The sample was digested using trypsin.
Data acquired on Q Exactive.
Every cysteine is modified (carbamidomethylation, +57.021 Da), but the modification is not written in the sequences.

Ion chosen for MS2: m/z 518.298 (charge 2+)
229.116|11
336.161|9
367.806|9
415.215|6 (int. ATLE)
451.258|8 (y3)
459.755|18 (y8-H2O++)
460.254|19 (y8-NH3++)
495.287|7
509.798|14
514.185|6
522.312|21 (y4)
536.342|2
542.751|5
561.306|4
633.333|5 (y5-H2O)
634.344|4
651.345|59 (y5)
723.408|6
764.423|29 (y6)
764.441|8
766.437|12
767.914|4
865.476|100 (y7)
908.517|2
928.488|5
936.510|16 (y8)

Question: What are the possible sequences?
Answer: VATLEAYLR (near certain, 99%)

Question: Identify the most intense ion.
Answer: At m/z 865.476 the ion is y7, which denotes the last 7 residues (TLEAYLR), charge 1+.

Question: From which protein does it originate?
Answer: RNA helicase (CHLRE_06g291150v5, A0A2K3DQE6), residues 528 to 536.